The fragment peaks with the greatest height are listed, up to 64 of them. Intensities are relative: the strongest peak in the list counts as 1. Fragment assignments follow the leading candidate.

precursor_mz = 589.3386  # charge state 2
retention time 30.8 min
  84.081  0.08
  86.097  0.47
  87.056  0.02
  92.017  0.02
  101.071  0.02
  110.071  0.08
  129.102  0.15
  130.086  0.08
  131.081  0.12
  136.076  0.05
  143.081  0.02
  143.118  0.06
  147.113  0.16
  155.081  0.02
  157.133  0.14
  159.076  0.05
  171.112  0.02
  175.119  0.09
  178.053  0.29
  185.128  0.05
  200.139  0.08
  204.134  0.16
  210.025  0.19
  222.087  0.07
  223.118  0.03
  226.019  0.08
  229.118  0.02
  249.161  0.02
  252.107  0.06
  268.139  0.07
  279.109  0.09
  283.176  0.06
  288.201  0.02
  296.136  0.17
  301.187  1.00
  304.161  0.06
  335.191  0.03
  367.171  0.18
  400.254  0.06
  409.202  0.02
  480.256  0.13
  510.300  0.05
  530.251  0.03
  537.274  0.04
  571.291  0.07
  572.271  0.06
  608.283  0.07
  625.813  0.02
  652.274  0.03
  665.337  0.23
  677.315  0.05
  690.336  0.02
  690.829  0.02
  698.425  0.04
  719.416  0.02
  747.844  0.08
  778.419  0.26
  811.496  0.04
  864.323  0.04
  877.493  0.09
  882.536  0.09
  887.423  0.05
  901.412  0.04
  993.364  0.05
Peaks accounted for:
84.081	imm(K-NH3)
86.097	imm(L/I)
101.071	imm(Q)
110.071	imm(H)
129.102	y1-H2O
130.086	y1-NH3
131.081	a1
143.118	int IG-CO
147.113	y1
155.081	int PG
157.133	int AI-CO
159.076	b1
171.112	int IG
185.128	int AI
204.134	y2
268.139	a2
283.176	y3-H2O
296.136	b2
301.187	y3
367.171	b3
400.254	y4
480.256	b4
510.300	y10++
537.274	b5
665.337	b6
698.425	y7
778.419	b7
811.496	y8
877.493	b8
882.536	y9
Suggested sequence: (cam)-THAIGQIVPGK
Probability: 0.85
Not ruled out: other - 0.15
Molecular formula: C52H88N16O15
Calculated monoisotopic mass: 1176.6615 Da
Mass error: +1.0 ppm
Intensity explained: 68%
Cleavages seen: 10 of 10
Protein: Small ribosomal subunit protein bS1 (rpsA, A0A9R0UBF5)
Taxon: Amycolatopsis mediterranei
Measured neutral mass: 1176.663 Da

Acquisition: Organism: Amycolatopsis mediterranei S699. Recorded for this sample: material: cells. The digest was prepared with trypsin. Instrument: Q Exactive.